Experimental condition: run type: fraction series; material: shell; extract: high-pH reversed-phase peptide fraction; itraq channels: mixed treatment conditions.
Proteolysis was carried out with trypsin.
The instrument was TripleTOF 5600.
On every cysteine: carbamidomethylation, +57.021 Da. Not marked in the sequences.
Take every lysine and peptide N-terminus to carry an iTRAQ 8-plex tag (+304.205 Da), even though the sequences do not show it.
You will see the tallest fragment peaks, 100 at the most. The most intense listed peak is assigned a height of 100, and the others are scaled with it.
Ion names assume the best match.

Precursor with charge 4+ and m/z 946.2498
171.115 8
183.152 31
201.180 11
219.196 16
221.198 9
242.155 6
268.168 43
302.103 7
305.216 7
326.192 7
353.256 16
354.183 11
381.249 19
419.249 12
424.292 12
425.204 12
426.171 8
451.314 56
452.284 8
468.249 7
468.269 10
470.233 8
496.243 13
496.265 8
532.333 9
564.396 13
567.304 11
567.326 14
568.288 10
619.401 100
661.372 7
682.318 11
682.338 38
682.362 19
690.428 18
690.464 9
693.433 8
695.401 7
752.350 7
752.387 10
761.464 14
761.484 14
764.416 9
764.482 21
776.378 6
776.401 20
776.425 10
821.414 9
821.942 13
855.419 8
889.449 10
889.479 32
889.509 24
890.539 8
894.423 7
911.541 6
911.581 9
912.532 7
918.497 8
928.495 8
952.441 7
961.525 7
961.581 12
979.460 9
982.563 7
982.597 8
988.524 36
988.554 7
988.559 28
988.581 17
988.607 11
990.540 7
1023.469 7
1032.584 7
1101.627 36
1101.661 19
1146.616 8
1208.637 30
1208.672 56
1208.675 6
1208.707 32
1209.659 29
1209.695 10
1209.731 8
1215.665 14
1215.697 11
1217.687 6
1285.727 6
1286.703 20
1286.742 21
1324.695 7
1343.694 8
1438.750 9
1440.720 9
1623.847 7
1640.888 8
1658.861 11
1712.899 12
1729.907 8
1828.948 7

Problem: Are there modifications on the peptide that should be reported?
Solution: No modification to report.

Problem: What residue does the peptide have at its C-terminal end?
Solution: Lysine (K)

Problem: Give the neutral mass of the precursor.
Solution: By the relation M = (m/z − 1.00728) × 4, M is 3780.970 Da.

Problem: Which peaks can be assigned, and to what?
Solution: {"y1 +K": 451.31, "y3 +PA": 619.40, "y4 +A": 690.43, "y5 +A": 761.48, "y5++": 381.25, "y6 +E": 890.54, "y8 +AA": 1032.58, "y10 +GG": 1146.62, "y11 +A": 1217.69, "y18": 1712.90, "b1 +N": 419.25, "b2 +I": 532.33, "b3 +E": 661.37, "b4 +D": 776.40, "b5 +L": 889.48, "b6 +V": 988.56, "b7 +L": 1101.66, "b8 +N": 1215.70, "b9 +A": 1286.74, "b15": 1658.86, "b16 +A": 1729.91, "b17 +V": 1828.95, "y16-NH3++": 764.42, "y17-H2O": 1623.85, "y33-NH3++": 1438.75}

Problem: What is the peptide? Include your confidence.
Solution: NIEDLVLNAGSGGGGAVAVAAPAGGAAAGGAAEAAPAK
Confidence: 99%

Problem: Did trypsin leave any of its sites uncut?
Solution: Zero missed sites.

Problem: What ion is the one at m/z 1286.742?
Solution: For m/z 1286.742, the assignment is b9: the first 9 residues (NIEDLVLNA), charge 1+.

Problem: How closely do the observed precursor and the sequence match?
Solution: m/z (calc) = 946.2628; error = -13.7 ppm.